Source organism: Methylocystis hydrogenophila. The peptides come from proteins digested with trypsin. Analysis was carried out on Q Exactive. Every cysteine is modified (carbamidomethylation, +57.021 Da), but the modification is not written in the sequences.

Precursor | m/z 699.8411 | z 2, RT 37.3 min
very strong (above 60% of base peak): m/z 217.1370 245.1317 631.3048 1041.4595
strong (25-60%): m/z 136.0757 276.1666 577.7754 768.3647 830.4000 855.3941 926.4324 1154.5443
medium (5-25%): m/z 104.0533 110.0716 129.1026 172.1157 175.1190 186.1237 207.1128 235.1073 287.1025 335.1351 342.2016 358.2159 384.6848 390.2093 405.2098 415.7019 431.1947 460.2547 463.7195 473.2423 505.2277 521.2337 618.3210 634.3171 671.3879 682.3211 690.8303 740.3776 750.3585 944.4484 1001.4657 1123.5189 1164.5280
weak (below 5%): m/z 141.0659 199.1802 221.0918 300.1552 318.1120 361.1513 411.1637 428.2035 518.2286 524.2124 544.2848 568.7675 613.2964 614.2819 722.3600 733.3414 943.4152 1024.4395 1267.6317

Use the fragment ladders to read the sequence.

Since the precursor at m/z 699.8411 has charge 2+, its neutral mass is 1397.668 Da.

y ladder, starting at 19.018 for water plus a proton, read from the C-terminus:
y1 175.1190: +156.1012 = R
y2 276.1666: +101.0476 = T
y3 405.2098: +129.0432 = E
y? 855.3941: +450.1843 = a stretch of undetermined residues
y? 926.4324: +71.0383 = A
y? 1041.4595: +115.0271 = D
y? 1154.5443: +113.0848 = L/I
y? 1267.6317: +113.0874 = L/I
Step from the final y ion to the whole peptide (MH+): 131.04 = M

With a proton (1.007) as the starting point, the b ladder from the N-terminus reads:
b2 245.1317: +244.1244 = perhaps F + P, or L/I + M (order unknown)
b3 358.2159: +113.0842 = L/I
b4 473.2423: +115.0264 = D
b5 544.2848: +71.0425 = A
b7 768.3647: +224.0799 = perhaps H + S (order unknown)
b? 1123.5189: +355.1542 = a stretch of undetermined residues
From the final b ion to the full peptide (MH+, water subtracted): 257.15 = perhaps E + K, or R + T (order unknown)

Given the precursor mass, the b ion at 768.3647 and the y ion at 405.2098 break bonds that are 226.11 apart: perhaps E + P (order unknown)

The steps fix MLLDA(224.0799 Da)(226.11 Da)ETR, where a mass stands for residues that they leave open. Mass does not tell L from I, so L stands for either.

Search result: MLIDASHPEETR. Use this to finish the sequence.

The gap of 224.0799 is SH, calculated 224.091.
The gap of 226.11 is PE, calculated 226.095.
Whole peptide: calculated 1397.661 Da, measured 1397.668.

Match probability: 90%
Marked peaks: 104.0533 = immonium M, 110.0716 = immonium H, 175.1190 = y_1, 217.1370 = a_2, 245.1317 = b_2, 276.1666 = y_2, 300.1552 = IDA internal, 342.2016 = LID internal, 358.2159 = b_3, 384.6848 = b_7++, 405.2098 = y_3, 411.1637 = DASH internal, 428.2035 = y_7++, 463.7195 = y_8++, 473.2423 = b_4, 521.2337 = y_9++, 544.2848 = b_5, 568.7675 = y_10-H2O++, 577.7754 = y_10++, 613.2964 = b_6-H2O, 614.2819 = y_5-NH3, 634.3171 = y_11++, 690.8303 = precursor-H2O++, 740.3776 = a_7, 750.3585 = b_7-H2O, 768.3647 = b_7, 855.3941 = y_7, 926.4324 = y_8, 1024.4395 = y_9-NH3, 1041.4595 = y_9, 1123.5189 = b_10, 1154.5443 = y_10, 1267.6317 = y_11